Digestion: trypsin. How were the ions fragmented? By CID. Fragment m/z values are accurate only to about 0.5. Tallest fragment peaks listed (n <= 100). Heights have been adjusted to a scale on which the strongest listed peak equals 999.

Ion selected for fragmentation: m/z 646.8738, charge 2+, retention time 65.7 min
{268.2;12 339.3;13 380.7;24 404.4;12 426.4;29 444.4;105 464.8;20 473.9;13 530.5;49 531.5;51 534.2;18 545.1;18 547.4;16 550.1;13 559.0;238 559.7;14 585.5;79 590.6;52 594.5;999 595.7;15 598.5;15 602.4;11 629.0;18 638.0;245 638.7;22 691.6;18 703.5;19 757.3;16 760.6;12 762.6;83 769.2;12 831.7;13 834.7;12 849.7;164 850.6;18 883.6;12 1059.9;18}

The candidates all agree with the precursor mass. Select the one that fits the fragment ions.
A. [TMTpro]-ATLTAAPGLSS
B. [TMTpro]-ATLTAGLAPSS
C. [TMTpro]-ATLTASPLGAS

Answer: C

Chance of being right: 99%
Explained peaks: 426.4: y5-H2O, 444.4: y5, 531.5: y6, 590.6: b3, 638.0: p-H2O++, 762.6: b5, 849.7: b6, 850.6: b6 isotope